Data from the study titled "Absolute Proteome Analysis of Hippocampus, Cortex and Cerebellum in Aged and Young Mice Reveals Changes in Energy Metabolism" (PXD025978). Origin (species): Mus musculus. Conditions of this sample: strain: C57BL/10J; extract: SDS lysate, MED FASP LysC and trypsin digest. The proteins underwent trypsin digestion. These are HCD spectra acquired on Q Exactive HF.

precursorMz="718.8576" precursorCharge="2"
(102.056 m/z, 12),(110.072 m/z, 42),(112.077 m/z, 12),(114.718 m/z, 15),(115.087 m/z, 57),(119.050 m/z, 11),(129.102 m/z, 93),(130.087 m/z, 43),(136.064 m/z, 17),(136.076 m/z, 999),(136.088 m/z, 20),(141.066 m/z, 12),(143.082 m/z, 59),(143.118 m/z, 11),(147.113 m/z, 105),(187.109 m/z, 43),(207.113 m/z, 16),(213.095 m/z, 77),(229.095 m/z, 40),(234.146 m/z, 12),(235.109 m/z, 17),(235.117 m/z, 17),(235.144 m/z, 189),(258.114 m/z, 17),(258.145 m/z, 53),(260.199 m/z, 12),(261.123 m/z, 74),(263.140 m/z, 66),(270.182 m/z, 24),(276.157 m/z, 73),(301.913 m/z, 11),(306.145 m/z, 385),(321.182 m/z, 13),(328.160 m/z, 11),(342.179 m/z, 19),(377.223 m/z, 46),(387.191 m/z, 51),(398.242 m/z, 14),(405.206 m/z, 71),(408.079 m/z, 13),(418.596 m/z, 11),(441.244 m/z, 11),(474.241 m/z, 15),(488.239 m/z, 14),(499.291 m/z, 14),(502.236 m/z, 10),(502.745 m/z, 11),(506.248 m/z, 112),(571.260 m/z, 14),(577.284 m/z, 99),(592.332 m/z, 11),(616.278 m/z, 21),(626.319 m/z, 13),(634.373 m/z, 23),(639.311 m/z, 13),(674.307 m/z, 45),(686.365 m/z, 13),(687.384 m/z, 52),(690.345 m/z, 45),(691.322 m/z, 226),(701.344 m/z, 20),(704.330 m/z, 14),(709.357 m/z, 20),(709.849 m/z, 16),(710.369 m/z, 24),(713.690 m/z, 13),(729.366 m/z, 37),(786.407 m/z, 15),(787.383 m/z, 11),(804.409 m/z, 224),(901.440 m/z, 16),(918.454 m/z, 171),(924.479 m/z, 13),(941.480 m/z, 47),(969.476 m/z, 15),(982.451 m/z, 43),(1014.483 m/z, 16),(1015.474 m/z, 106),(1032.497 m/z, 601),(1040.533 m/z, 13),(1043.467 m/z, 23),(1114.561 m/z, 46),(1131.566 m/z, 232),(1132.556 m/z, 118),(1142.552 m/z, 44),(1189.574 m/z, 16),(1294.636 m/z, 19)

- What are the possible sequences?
  AAYVNNLNATEEK 99%

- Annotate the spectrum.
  {"immonium Y": 136.076, "b10": 1032.497, "b3": 306.145, "y10": 1131.566, "y6": 691.322, "y7": 804.409, "int. YV-28": 235.144, "y8": 918.454, "y4": 506.248, "b10-17": 1015.474, "y1": 147.113, "y5": 577.284, "y1-18": 129.102, "y2": 276.157, "int. YV": 263.140, "b2": 143.082, "a2": 115.087, "y2-18": 258.145, "y3-18": 387.191, "y6-17": 674.307, "y1-17": 130.087, "int. NN": 229.095, "b7-17": 729.366, "b6-17": 616.278, "y11": 1294.636, "int. NNL": 342.179, "int. AY": 235.109, "y8-17": 901.440, "int. AY-28": 207.113, "p-18^2+": 709.849, "y7-18": 786.407, "y4-18": 488.239, "y11-17^2+": 639.311, "immonium E": 102.056, "y7-17": 787.383, "int. VNNL": 441.244, "int. VNN": 328.160, "b5-17": 502.236}